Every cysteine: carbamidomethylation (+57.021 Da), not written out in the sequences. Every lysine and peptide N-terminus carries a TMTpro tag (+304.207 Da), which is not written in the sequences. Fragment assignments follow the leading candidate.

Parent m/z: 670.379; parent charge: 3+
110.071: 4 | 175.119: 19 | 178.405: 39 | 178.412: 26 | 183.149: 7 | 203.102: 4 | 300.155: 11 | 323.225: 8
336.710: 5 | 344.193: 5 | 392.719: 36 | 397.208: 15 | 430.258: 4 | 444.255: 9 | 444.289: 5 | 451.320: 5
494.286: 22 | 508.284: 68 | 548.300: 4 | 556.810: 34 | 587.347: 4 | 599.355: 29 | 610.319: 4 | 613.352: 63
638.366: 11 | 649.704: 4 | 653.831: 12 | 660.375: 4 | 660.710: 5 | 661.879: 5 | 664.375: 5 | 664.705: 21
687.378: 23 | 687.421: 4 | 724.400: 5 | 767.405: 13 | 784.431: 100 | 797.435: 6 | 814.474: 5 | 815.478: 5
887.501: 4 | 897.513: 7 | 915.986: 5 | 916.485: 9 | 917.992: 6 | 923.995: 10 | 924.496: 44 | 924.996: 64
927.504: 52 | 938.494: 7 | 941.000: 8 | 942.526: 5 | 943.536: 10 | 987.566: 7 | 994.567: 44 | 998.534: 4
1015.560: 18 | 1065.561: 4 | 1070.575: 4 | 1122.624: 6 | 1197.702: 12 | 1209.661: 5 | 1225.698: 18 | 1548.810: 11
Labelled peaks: y1 at 175.119, b3(2+) at 336.710, y6(2+) at 344.193, y7(2+) at 392.719, b5(2+) at 444.255, b6(2+) at 508.284, b7-NH3(2+) at 548.300, b7(2+) at 556.810, PPSSLQ internal at 610.319, b8(2+) at 613.352, b9(2+) at 661.879, prec-H2O(3+) at 664.375, prec-NH3(3+) at 664.705, y6 at 687.378, y7-NH3 at 767.405, y7 at 784.431, b12(2+) at 797.435, b5 at 887.501, y8 at 897.513, a6 at 987.566, y9 at 994.567, b6-NH3 at 998.534, b6 at 1015.560, y10 at 1122.624, a8 at 1197.702, y11 at 1209.661, b8 at 1225.698, y14 at 1548.810
Ranking:
#1 RPNQSQPLPPSSLQR | almost certain, 99%
Bonds covered: 10 of 14
From protein: Nicastrin (NCSTN, Q92542)
Protein's organism: Homo sapiens
Neutral mass: 2008.115 Da
Order taken from the database: P2-N3, P10-S12, L13-Q14

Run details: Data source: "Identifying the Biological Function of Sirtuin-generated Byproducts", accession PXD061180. Taxonomy: Homo sapiens. The sample: strain: HCT116; material: cell lysate; extract: soluble fraction after 48-58 °C heat gradient; multiplexed treatments: water control, O-acetyl-ADP-ribose, ADP-ribose, nicotinamide, NAD, AMP (1 mM each). Digestion was done with trypsin. For these measurements the instrument was Orbitrap Fusion Lumos and fragmentation was done by HCD.